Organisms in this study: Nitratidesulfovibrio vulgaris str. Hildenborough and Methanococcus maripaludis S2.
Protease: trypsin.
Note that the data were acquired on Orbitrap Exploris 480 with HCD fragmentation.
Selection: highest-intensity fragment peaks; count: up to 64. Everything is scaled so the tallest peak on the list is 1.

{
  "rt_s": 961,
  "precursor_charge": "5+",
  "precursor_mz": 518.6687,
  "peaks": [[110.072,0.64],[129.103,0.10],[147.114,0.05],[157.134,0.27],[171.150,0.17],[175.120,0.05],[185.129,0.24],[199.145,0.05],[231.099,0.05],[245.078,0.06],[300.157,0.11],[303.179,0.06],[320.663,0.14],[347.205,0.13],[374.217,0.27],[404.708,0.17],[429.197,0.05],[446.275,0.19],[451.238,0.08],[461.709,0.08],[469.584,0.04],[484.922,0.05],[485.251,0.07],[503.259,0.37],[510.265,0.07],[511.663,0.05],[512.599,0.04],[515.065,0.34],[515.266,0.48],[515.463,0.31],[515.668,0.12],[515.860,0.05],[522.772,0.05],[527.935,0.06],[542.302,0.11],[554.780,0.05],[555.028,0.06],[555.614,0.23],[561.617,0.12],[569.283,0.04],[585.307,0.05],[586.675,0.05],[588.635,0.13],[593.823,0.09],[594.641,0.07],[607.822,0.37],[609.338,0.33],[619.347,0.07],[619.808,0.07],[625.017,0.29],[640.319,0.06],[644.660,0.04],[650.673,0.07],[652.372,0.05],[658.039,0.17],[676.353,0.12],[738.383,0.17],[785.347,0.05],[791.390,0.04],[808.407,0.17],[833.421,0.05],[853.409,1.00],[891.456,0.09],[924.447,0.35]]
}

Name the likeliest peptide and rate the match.
ARTALDRDALMHTETVPAHEAAGR
Confidence in the match: 99%
Next best: none found

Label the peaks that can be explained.
110.07 imm(H), 175.12 y1, 231.10 TE internal, 303.18 y3, 320.66 y6(2+), 374.22 y4, 404.71 y8(2+), 451.24 b12(3+), 484.92 b13(3+), 485.25 y5-18, 503.26 y5, 515.07 precursor-18(5+), 515.27 precursor-17(5+), 515.46 precursor-17(5+) iso1, 515.67 precursor-17(5+) iso2, 527.94 b14(3+), 542.30 b10(2+), 561.62 b15(3+), 594.64 b16(3+), 607.82 b11(2+), 619.81 y12(2+), 640.32 y6, 650.67 b18(3+), 676.35 b12(2+), 808.41 y8, 891.46 b16(2+)
Likely co-fragmented peptide: LADEYVTAR, charge 2, m/z 519.27; its peaks: 185.13 b2, 300.16 b3, 347.21 y3, 446.28 y4, 609.34 y5, 738.38 y6, 853.41 y7, 924.45 y8